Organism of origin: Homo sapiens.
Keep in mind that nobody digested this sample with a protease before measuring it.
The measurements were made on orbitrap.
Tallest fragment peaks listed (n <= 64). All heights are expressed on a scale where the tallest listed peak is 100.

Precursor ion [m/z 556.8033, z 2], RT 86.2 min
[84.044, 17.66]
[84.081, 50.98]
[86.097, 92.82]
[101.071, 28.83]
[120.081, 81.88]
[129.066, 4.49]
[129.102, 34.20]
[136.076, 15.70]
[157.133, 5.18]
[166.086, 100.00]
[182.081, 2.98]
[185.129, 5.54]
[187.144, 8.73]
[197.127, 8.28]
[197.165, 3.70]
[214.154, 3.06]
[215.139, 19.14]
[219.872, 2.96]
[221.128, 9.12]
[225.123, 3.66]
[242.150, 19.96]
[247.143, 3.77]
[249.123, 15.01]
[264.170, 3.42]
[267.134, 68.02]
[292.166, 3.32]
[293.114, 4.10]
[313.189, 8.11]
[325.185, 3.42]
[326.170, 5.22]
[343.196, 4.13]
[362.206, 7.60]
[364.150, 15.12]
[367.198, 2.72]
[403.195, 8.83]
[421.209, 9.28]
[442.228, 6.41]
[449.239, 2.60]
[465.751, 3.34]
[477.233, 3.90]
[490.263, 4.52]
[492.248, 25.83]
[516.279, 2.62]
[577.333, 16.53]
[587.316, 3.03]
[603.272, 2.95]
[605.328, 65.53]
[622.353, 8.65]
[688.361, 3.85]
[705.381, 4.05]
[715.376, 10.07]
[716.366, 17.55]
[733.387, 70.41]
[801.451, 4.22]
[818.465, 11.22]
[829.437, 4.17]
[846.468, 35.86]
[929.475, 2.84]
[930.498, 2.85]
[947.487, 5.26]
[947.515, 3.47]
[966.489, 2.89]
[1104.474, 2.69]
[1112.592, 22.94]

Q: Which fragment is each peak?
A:
y1	166.09
y2	267.13
b2	292.17
b3	421.21
b4	492.25
b5	605.33
b6	733.39
b6^2+	367.20
b7	846.47
b8	947.52
y2-18	249.12
y3-18	362.21
y4-18	490.26
y8-18	966.49
b3-18	403.20
b5-18	587.32
b6-18	715.38
b6-17	716.37
b7-17	829.44
b8-17	930.50
b8-17^2+	465.75
a2	264.17
a5	577.33
precursor	1112.59
internal AI-28	157.13
internal AI	185.13
internal LT-28	187.14
internal LT-18	197.13
internal IQ-28	214.15
internal LT	215.14
internal IQ	242.15
internal YE	293.11
internal AIQ	313.19
internal QLT-18	325.19
internal QLT	343.20
internal YEA	364.15
internal EAIQ	442.23
internal YEAI	477.23
E-18 immonium	84.04
K-17 immonium	84.08
L/I immonium	86.10
Q immonium	101.07
F immonium	120.08
Y immonium	136.08

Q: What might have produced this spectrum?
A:
1) KYEAIQLTF: 99%